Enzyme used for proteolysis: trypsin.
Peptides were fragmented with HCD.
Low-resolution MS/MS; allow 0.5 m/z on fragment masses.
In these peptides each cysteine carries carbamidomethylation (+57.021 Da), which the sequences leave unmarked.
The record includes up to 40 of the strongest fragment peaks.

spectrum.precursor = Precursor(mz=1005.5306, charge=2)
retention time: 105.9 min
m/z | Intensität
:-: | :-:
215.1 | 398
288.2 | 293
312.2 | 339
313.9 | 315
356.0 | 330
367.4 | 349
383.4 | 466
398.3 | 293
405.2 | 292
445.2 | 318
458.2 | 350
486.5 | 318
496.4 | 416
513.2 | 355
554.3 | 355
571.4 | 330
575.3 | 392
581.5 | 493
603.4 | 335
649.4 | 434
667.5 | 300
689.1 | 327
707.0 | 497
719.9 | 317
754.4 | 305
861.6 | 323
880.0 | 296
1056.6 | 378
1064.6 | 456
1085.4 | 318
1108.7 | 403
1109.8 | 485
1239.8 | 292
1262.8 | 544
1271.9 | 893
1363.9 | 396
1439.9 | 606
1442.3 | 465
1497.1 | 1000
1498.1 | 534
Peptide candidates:
1. LTADLGPAYGYTVLLATDR (0.90)
Mods: none; Chemical formula: C91H144N22O29; Calculated monoisotopic mass: 2009.0470 Da; Precursor mass error: -0.2 ppm; Matched intensity: 33%; Bond coverage: 6 of 18; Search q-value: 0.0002; Taxon: Deinococcus radiodurans; Stretches of unproven order: L1-T2, A3-L5, P7-A8, G10-L14, L15-R19
Assigned peaks: 575.3 (y5) | 1108.7 (y10) | 1271.9 (y11) | 1439.9 (y13) | 1497.1 (y14) | 215.1 (b2) | 571.4 (b6) | 383.4 (b4-H2O) | 496.4 (b5-H2O) | 1498.1 (y14 13C)